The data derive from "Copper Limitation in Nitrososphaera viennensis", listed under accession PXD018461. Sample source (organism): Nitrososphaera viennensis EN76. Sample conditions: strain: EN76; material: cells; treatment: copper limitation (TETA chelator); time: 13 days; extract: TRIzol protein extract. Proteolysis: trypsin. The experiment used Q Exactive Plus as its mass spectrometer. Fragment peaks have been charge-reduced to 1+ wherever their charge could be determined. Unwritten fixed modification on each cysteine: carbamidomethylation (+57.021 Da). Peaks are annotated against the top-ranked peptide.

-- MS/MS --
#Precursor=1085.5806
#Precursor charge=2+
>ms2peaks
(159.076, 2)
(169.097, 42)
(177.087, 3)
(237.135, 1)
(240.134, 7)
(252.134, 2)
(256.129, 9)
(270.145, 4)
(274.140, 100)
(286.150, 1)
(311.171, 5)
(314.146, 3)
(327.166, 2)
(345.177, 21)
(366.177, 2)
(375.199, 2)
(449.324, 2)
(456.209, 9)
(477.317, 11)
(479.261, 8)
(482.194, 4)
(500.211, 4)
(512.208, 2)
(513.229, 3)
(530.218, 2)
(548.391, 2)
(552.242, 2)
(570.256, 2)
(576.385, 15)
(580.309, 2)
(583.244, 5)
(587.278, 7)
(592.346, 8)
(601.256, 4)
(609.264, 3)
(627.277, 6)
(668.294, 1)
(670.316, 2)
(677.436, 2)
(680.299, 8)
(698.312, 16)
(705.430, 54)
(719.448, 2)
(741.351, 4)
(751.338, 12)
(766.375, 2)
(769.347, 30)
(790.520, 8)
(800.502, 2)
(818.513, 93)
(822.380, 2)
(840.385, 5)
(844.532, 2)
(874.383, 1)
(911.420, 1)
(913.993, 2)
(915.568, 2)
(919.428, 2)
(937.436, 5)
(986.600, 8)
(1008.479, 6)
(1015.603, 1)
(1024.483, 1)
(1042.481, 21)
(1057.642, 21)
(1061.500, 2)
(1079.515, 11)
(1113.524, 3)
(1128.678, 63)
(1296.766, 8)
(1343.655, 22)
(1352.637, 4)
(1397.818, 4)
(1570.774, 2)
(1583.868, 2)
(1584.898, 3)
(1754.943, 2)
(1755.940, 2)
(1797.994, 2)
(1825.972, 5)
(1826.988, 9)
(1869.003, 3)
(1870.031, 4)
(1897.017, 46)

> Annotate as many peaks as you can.
y2-H2O 159.076
int(PA) 169.097
y2 177.087
int(HV) 237.135
int(PAA) 240.134
int(PAT-H2O) 252.134
y3-H2O 256.129
int(PAT) 270.145
y3 274.140
int(PAAA) 311.171
y4-H2O 327.166
y4 345.177
int(HVE) 366.177
a4 449.324
int(PATGE) 456.209
b4 477.317
int(LHVE) 479.261
int(PATGEG) 513.229
a5 548.391
b5 576.385
y8 587.278
a6 677.436
y9-H2O 698.312
b6 705.430
a7 790.520
b7-H2O 800.502
b7 818.513
y11 874.383
b8 915.568
b9 986.600
y13 1042.481
b10 1057.642
y14 1113.524
b11 1128.678
b13 1296.766
y17 1352.637
b14 1397.818
b16 1583.868
b19 1754.943
b19 isotope 1755.940
a20 1797.994
b20 1825.972
b20 isotope 1826.988
b21 1897.017

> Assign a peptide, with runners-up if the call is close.
1) ILLHVEIPAAAPATGEGGGAAPAS: 99%

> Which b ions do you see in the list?
b4, b5, b6, b7, b8, b9, b10, b11, b13, b14, b16, b19, b20 and b21.